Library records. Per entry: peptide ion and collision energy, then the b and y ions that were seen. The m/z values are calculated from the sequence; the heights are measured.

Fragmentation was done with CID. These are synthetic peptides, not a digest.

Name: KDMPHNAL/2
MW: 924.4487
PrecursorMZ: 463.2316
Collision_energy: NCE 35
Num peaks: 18
132.102 1 y1+
203.139 4 y2+
244.129 6 b2+
276.150 1 y5++
305.144 4 b5++
317.182 4 y3+
341.671 1 y6++
362.166 35 b6++
375.170 19 b3+
397.684 100 b7++
454.241 16 y4+
472.222 1 b4+
551.294 25 y5+
609.281 17 b5+
682.334 9 y6+
723.324 4 b6+
794.361 2 b7+
797.361 18 y7+

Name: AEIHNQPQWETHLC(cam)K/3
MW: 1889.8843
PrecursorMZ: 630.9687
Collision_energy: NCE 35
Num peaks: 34
201.087 3 b2+
226.119 18 b4++
279.147 4 y4++
283.140 4 b5++
307.143 10 y2+
314.171 8 b3+
329.671 13 y5++
347.169 5 b6++
394.192 7 y6++
420.228 10 y3+
451.230 20 b4+
459.725 11 b8++
487.232 16 y7++
551.261 4 y8++
552.765 18 b9++
557.286 17 y4+
565.273 25 b5+
599.787 100 y9++
617.286 11 b10++
658.334 33 y5+
693.331 48 b6+
720.838 35 y11++
736.339 13 b12++
787.377 34 y6+
789.368 67 y12++
790.384 14 b7+
845.910 42 y13++
872.897 30 b14++
918.443 18 b8+
973.456 41 y7+
1101.515 3 y8+
1104.522 5 b9+
1198.567 5 y9+
1233.565 2 b10+

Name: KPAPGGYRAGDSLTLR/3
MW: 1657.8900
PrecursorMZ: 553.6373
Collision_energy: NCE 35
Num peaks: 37
175.119 1 y1+
195.129 1 y3++
226.137 2 b5++
226.155 2 b2+
288.203 1 y2+
295.187 1 y5++
297.192 1 b3+
381.211 1 y7++
389.251 1 y3+
394.245 1 b4+
414.230 1 b8++
416.730 1 y8++
449.748 1 b9++
502.335 1 y4+
508.288 1 b6+
535.773 7 b11++
576.312 1 y10++
579.289 1 b12++
589.367 10 y5+
604.823 1 y11++
633.333 3 y12++
635.831 1 b13++
671.351 1 b7+
681.860 51 y13++
686.354 1 b14++
704.394 1 y6+
717.378 26 y14++
742.896 2 b15++
761.415 1 y7+
765.905 100 y15++
827.452 1 b8+
832.452 1 y8+
898.489 1 b9+
955.511 1 b10+
988.553 1 y9+
1208.638 1 y11+
1265.660 1 y12+

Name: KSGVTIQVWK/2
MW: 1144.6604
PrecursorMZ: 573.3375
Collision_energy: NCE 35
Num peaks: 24
216.134 4 b2+
237.140 1 b5++
273.156 1 b3+
333.192 21 y2+
337.205 1 y5++
357.711 2 b7++
372.224 6 b4+
407.245 1 b8++
432.261 9 y3+
437.263 1 y7++
465.774 1 y8++
473.272 4 b5+
500.285 3 b9++
509.290 1 y9++
560.319 8 y4+
586.356 7 b6+
673.403 7 y5+
714.414 6 b7+
774.451 34 y6+
813.483 34 b8+
873.519 4 y7+
930.541 31 y8+
999.562 31 b9+
1017.573 100 y9+

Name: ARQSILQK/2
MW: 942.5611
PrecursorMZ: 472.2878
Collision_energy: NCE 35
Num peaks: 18
147.113 15 y1+
222.122 3 b4++
228.146 31 b2+
251.173 3 y4++
275.171 13 y2+
278.664 4 b5++
335.206 7 b6++
356.204 12 b3+
358.719 100 y6++
388.255 15 y3+
399.235 8 b7++
436.769 19 y7++
501.340 5 y4+
556.320 80 b5+
588.372 6 y5+
669.404 86 b6+
716.430 65 y6+
797.463 83 b7+

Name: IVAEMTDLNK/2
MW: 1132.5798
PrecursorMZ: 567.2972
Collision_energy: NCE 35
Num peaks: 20
213.160 21 b2+
261.156 2 y2+
284.197 5 b3+
295.661 1 y5++
361.181 1 y6++
374.240 2 y3+
413.239 6 b4+
461.221 4 y8++
489.267 8 y4+
510.755 2 y9++
544.280 8 b5+
590.314 11 y5+
645.328 3 b6+
721.355 18 y6+
760.355 3 b7+
850.398 14 y7+
873.439 4 b8+
921.435 100 y8+
987.482 3 b9+
1020.503 4 y9+

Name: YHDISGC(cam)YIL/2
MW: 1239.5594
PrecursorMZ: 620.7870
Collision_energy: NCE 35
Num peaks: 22
245.186 5 y2+
301.130 1 b2+
308.640 1 b5++
337.151 1 b6++
408.249 2 y3+
416.156 1 b3+
417.166 1 b7++
498.698 25 b8++
529.241 6 b4+
539.255 1 y9++
555.240 100 b9++
568.280 1 y4+
616.273 1 b5+
625.301 1 y5+
673.294 1 b6+
712.333 4 y6+
825.417 1 y7+
833.325 8 b7+
940.444 1 y8+
996.388 36 b8+
1077.503 1 y9+
1109.472 9 b9+

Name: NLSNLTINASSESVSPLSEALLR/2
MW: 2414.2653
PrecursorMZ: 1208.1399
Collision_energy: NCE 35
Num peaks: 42
401.287 2 y3+
429.209 1 b4+
472.324 4 y4+
542.293 4 b5+
586.338 1 y11++
601.367 4 y5+
643.341 3 b6+
688.399 8 y6+
694.375 2 y13++
756.425 6 b7+
773.410 1 y15++
801.483 3 y7+
830.431 1 y16++
870.468 3 b8+
886.973 2 y17++
898.536 50 y8+
937.497 3 y18++
941.505 10 b9+
985.568 100 y9+
1028.537 6 b10+
1051.060 2 y20++
1084.636 18 y10+
1094.576 9 y21++
1115.569 6 b11+
1151.118 3 y22++
1171.668 35 y11+
1244.612 5 b12+
1300.711 11 y12+
1331.644 4 b13+
1387.743 19 y13+
1430.712 17 b14+
1474.775 27 y14+
1517.744 14 b15+
1545.812 15 y15+
1614.797 1 b16+
1659.855 41 y16+
1727.881 3 b17+
1772.939 8 y17+
1814.913 1 b18+
1873.987 9 y18+
1943.956 2 b19+
1987.071 1 y19+

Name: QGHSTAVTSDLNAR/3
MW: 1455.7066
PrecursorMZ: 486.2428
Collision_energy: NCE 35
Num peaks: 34
162.077 1 b3++
175.119 5 y1+
186.087 1 b2+
205.593 1 b4++
237.145 2 y4++
246.156 7 y2+
291.635 3 b6++
294.659 2 y5++
323.146 2 b3+
338.175 24 y6++
341.169 44 b7++
360.199 46 y3+
388.698 100 y7++
391.693 72 b8++
410.178 2 b4+
435.209 23 b9++
438.233 15 y8++
473.283 62 y4+
492.723 19 b10++
511.226 1 b5+
524.275 2 y10++
549.265 41 b11++
582.263 17 b6+
588.310 62 y5+
636.321 2 y12++
641.805 6 b13++
675.342 64 y6+
681.331 65 b7+
776.390 44 y7+
782.379 14 b8+
869.411 1 b9+
875.458 2 y8+
946.495 1 y9+
984.438 3 b10+

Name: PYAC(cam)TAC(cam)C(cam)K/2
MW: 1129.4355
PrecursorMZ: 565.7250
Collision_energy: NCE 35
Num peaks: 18
261.123 27 b2+
307.143 7 y2+
320.133 1 y5++
332.160 12 b3+
400.148 1 y6++
435.667 2 y7++
467.174 10 y3+
492.191 8 b4+
517.199 11 y8++
538.211 17 y4+
593.239 2 b5+
639.259 18 y5+
664.276 4 b6+
799.290 37 y6+
824.307 5 b7+
870.327 100 y7+
984.337 3 b8+
1033.390 16 y8+

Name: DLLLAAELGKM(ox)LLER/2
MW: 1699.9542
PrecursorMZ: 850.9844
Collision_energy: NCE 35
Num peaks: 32
304.162 8 y2+
342.202 35 b3+
417.246 7 y3+
455.286 23 b4+
488.286 5 y8++
512.805 1 b10++
526.324 28 b5+
530.330 17 y4+
588.326 14 y10++
597.361 29 b6+
623.845 41 y11++
677.365 40 y5+
680.387 57 y12++
699.407 4 b13++
726.403 56 b7+
736.929 42 y13++
793.471 41 y14++
805.460 32 y6+
839.487 25 b8+
862.482 93 y7+
896.509 14 b9+
975.566 87 y8+
1024.604 5 b10+
1104.608 68 y9+
1171.639 9 b11+
1175.645 100 y10+
1246.682 72 y11+
1284.723 7 b12+
1359.766 23 y12+
1397.807 14 b13+
1472.850 2 y13+
1526.850 11 b14+

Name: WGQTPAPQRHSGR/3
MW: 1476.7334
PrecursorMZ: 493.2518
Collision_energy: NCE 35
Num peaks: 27
160.090 1 y3++
175.119 2 y1+
228.619 1 y4++
232.140 1 y2+
244.108 8 b2+
306.670 1 y5++
319.172 2 y3+
372.167 11 b3+
419.226 11 y7++
456.231 15 y4+
473.214 26 b4+
503.270 98 y9++
511.762 1 b9++
553.794 100 y10++
570.267 2 b5+
580.291 2 b10++
617.824 64 y11++
623.807 2 b11++
641.304 1 b6+
646.334 52 y12++
652.318 1 b12++
740.391 1 y6+
837.444 1 y7+
866.416 1 b8+
1005.534 1 y9+
1022.517 1 b9+
1106.581 1 y10+

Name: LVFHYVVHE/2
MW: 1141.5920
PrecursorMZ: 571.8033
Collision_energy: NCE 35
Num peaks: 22
213.160 8 b2+
242.132 1 y4++
249.147 2 b4++
285.119 28 y2+
360.228 2 b3+
380.213 1 b6++
384.188 8 y3+
392.193 22 y6++
429.747 1 b7++
465.727 100 y7++
483.256 10 y4+
497.287 10 b4+
498.277 38 b8++
515.261 12 y8++
646.320 39 y5+
660.350 9 b5+
759.419 12 b6+
783.378 27 y6+
858.487 39 b7+
930.447 31 y7+
995.546 2 b8+
1029.515 1 y8+